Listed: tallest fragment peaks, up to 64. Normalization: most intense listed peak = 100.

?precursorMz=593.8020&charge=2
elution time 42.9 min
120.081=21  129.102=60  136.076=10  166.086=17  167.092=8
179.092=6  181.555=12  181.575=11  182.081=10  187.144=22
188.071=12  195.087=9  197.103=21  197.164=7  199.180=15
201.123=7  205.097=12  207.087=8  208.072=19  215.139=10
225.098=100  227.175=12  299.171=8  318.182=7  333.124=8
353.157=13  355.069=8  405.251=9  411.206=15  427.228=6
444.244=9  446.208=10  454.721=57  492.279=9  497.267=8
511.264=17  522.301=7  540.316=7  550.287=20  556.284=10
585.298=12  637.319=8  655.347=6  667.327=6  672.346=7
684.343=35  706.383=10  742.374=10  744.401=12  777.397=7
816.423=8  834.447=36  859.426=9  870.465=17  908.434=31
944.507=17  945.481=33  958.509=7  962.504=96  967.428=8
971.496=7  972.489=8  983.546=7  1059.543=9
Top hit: SHQQRVGDLF (0.99)
PTMs: none; Elemental formula: C51H79N17O16; Calculated mass: 1185.5891 Da; Precursor mass error: +0.3 ppm; Intensity explained: 48%; Bonds covered: 6 of 9; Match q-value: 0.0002; Precursor neutral mass: 1185.589 Da
Assigned peaks:
120.081  imm. F
166.086  y(1)+
197.103  a(2)+
207.087  b(2)-H2O+
225.098  b(2)+
353.157  b(3)+
446.208  b(8)-NH3++
454.721  b(8)++
511.264  b(9)++
550.287  y(5)+
637.319  b(5)+
706.383  y(6)+
834.447  y(7)+
908.434  b(8)+
945.481  y(8)-NH3+
962.504  y(8)+

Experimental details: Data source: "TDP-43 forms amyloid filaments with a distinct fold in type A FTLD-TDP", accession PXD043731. Sample origin: Homo sapiens. Digestion enzyme: chymotrypsin. Instrument = Orbitrap Eclipse; fragmentation = HCD.